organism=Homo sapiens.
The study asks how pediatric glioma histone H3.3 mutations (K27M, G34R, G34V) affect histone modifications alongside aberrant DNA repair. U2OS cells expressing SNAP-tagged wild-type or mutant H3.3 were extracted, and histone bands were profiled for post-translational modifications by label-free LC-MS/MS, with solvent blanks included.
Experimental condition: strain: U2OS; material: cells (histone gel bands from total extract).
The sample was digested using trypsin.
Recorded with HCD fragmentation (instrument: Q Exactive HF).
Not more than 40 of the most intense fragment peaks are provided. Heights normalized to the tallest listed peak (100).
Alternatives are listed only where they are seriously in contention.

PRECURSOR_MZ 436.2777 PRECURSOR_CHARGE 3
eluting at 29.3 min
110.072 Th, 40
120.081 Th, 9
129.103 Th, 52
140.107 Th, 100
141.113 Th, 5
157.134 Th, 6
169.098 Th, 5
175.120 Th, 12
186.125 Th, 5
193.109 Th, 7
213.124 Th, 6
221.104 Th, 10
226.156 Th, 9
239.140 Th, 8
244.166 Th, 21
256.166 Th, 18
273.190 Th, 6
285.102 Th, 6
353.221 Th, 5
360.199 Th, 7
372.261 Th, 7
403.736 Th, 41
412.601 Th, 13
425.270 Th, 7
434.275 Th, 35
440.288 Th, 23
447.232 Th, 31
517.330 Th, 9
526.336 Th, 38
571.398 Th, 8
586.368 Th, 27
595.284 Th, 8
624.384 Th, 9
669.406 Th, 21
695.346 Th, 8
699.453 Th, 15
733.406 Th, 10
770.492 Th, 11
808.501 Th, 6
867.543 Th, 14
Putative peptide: AK(+56.03)K(+56.03)PAGAAKKPK
Estimated probability: 90%
Molecular formula: C60H107N17O15
Theoretical neutral mass: 1305.8133 Da
Error: -1.5 ppm
Cleavages seen: 8 of 11
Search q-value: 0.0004
Precursor neutral mass: 1305.811 Da
Ion assignments: y1-H2O 129.103; y2-H2O 226.156; b2-NH3 239.140; y2 244.166; b2 256.166; internal K(+56.03)PA 353.221; y3 372.261; y11^3 412.601; y9^2 434.275; b3 440.288; y10^2 526.336; y5 571.398; y7 699.453; y8 770.492; y9 867.543